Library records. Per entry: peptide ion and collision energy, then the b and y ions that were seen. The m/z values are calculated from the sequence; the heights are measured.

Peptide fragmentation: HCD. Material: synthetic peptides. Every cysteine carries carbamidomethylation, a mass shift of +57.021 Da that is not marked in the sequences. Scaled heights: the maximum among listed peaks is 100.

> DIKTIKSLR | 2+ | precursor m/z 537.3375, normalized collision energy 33
175.119 15.0% (y_1)
229.118 6.0% (b_2)
252.169 1.0% (y_4 2+)
288.203 3.0% (y_2)
350.224 2.0% (b_6 2+)
357.213 4.0% (b_3)
359.235 7.0% (y_6 2+)
375.235 15.0% (y_3)
423.282 89.0% (y_7 2+)
458.261 12.0% (b_4)
479.824 58.0% (y_8 2+)
503.330 30.0% (y_4)
571.345 3.0% (b_5)
616.414 40.0% (y_5)
717.462 100.0% (y_6)
845.557 29.0% (y_7)

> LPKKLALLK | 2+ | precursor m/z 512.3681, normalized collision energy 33
147.113 28.0% (y_1)
211.144 6.0% (b_2)
260.197 12.0% (y_2)
326.231 2.0% (b_6 2+)
339.239 3.0% (b_3)
373.281 2.0% (y_3)
382.773 8.0% (b_7 2+)
407.300 13.0% (y_7 2+)
439.315 2.0% (b_8 2+)
444.318 6.0% (y_4)
455.826 100.0% (y_8 2+)
467.334 3.0% (b_4)
557.402 13.0% (y_5)
580.418 2.0% (b_5)
651.455 12.0% (b_6)
685.497 30.0% (y_6)
764.539 22.0% (b_7)
813.592 23.0% (y_7)
877.623 7.0% (b_8)
910.645 15.0% (y_8)

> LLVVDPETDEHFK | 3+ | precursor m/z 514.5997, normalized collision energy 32
147.113 8.0% (y_1)
227.175 56.0% (b_2)
280.645 18.0% (y_4 2+)
294.181 10.0% (y_2)
326.244 7.0% (b_3)
338.158 4.0% (y_5 2+)
388.682 2.0% (y_6 2+)
431.240 20.0% (y_3)
453.204 2.0% (y_7 2+)
501.730 100.0% (y_8 2+)
540.339 5.0% (b_5)
559.243 26.0% (y_9 2+)
560.283 34.0% (y_4)
608.778 17.0% (y_10 2+)
658.312 100.0% (y_11 2+)
675.310 18.0% (y_5)
714.854 5.0% (y_12 2+)
766.435 7.0% (b_7)
776.357 22.0% (y_6)
867.482 4.0% (b_8)
905.400 10.0% (y_7)
982.509 2.0% (b_9)
1002.453 41.0% (y_8)
1117.480 20.0% (y_9)
1216.548 5.0% (y_10)

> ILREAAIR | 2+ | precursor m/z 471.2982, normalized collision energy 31
175.119 100.0% (y_1)
227.175 13.0% (b_2)
288.203 3.0% (y_2)
358.214 15.0% (y_6 2+)
359.240 5.0% (y_3)
383.277 12.0% (b_3)
414.756 20.0% (y_7 2+)
430.277 23.0% (y_4)
512.319 10.0% (b_4)
559.320 42.0% (y_5)
583.356 10.0% (b_5)
654.393 80.0% (b_6)
767.477 57.0% (b_7)

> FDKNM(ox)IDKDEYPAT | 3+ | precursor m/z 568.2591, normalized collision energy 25
120.066 33.0% (y_1)
191.103 4.0% (y_2)
263.103 3.0% (b_2)
288.155 15.0% (y_3)
326.642 1.0% (b_5 2+)
562.258 100.0% (b_9 2+)
626.779 10.0% (b_10 2+)
652.276 5.0% (b_5)
708.311 76.0% (b_11 2+)
756.837 6.0% (b_12 2+)
765.360 4.0% (b_6)
778.351 12.0% (y_13 2+)
792.356 35.0% (b_13 2+)
880.387 3.0% (b_7)

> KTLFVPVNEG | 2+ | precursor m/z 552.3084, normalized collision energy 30
205.082 11.0% (y_2)
230.150 5.0% (b_2)
319.125 26.0% (y_3)
343.234 5.0% (b_3)
343.715 12.0% (b_6 2+)
418.193 3.0% (y_4)
450.271 1.0% (b_8 2+)
490.302 13.0% (b_4)
514.792 5.0% (b_9 2+)
515.246 64.0% (y_5)
589.371 100.0% (b_5)
614.314 7.0% (y_6)
686.424 8.0% (b_6)
785.492 33.0% (b_7)
899.535 21.0% (b_8)

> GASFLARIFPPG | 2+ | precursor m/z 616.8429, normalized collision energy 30
129.066 2.0% (b_2)
173.092 24.0% (y_2)
216.098 3.0% (b_3)
270.145 100.0% (y_3)
352.198 2.0% (b_7 2+)
408.740 1.0% (b_8 2+)
417.213 2.0% (y_4)
530.801 4.0% (b_10 2+)
579.327 1.0% (b_11 2+)
686.398 3.0% (y_6)
703.389 7.0% (b_7)
757.436 12.0% (y_7)
816.473 12.0% (b_8)
870.520 11.0% (y_8)
963.541 67.0% (b_9)
1017.588 3.0% (y_9)
1104.620 2.0% (y_10)

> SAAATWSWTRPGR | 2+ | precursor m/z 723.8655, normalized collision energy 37
159.076 65.0% (b_2)
175.119 39.0% (y_1)
230.114 100.0% (b_3)
301.151 27.0% (b_4)
329.193 74.0% (y_3)
386.714 6.0% (y_6 2+)
402.198 14.0% (b_5)
430.230 10.0% (y_7 2+)
485.294 2.0% (y_4)
523.270 17.0% (y_8 2+)
573.794 16.0% (y_9 2+)
586.342 7.0% (y_5)
588.278 2.0% (b_6)
609.312 20.0% (y_10 2+)
644.831 28.0% (y_11 2+)
680.349 9.0% (y_12 2+)
772.421 11.0% (y_6)
859.453 24.0% (y_7)
1045.533 15.0% (y_8)
1118.538 11.0% (b_10)
1146.580 12.0% (y_9)
1217.617 5.0% (y_10)
1272.612 8.0% (b_12)

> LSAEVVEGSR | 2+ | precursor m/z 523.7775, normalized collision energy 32
175.119 6.0% (y_1)
201.123 31.0% (b_2)
262.151 1.0% (y_2)
272.160 4.0% (b_3)
274.145 2.0% (y_5 2+)
319.172 33.0% (y_3)
323.680 2.0% (y_6 2+)
401.203 14.0% (b_4)
448.215 45.0% (y_4)
500.271 6.0% (b_5)
547.283 100.0% (y_5)
646.352 86.0% (y_6)
775.394 58.0% (y_7)
846.432 92.0% (y_8)
933.464 72.0% (y_9)